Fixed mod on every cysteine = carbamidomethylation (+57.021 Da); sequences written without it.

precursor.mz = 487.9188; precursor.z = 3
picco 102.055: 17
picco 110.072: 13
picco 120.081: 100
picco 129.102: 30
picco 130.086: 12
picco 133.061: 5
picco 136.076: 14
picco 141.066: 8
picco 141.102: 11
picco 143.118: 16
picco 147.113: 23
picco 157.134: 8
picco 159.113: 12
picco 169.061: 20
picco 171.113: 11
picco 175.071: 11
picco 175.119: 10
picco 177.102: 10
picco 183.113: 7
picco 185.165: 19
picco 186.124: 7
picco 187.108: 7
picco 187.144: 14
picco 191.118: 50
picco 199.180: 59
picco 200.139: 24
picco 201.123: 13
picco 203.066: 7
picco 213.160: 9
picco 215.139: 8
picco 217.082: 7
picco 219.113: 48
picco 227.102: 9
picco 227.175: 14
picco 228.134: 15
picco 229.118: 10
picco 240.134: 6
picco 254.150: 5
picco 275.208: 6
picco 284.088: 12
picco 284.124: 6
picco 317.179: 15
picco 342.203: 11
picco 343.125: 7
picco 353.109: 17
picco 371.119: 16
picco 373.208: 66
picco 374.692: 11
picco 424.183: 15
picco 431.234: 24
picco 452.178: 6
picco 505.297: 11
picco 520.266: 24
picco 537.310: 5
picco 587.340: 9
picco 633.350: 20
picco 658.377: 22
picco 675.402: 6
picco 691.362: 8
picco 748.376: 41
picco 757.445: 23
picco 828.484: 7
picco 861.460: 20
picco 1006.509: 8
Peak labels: 147.113 y1; 520.266 y4; 633.350 y5; 317.179 y5++; 748.376 y6; 374.692 y6++; 861.460 y7; 431.234 y7++; 537.310 y9++; 129.102 y1-H2O; 130.086 y1-NH3; 169.061 b2-H2O; 284.088 b3-H2O; 371.119 b4-H2O; 102.055 a1; 342.203 internal IID
Candidate: EGDSVIIDIGCRK, 99%
Modified residues: only the fixed ones | Molecular formula: C60H104N18O22S | Calculated mass: 1460.7293 Da | Precursor mass error: +3.6 ppm | Share of listed intensity explained: 28% | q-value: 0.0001 | Protein: Proline dipeptidase (pepQ, B5Y692) | Residues: 212-224 | Precursor neutral mass: 1460.735 Da | Residues the ladder does not order: E1-S4, V5-I6, G10-R12

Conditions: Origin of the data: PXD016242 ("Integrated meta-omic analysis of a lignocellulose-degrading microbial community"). Recorded for this sample: organism: SEM1b microbial consortium (Ruminiclostridium thermocellum, Coprothermobacter proteolyticus, Methanothermobacter thermautotrophicus and others); material: cells from culture; medium: spruce cellulose medium; time: 23 h. The digesting enzyme was trypsin. Precursors were fragmented using HCD; instrument: Q Exactive.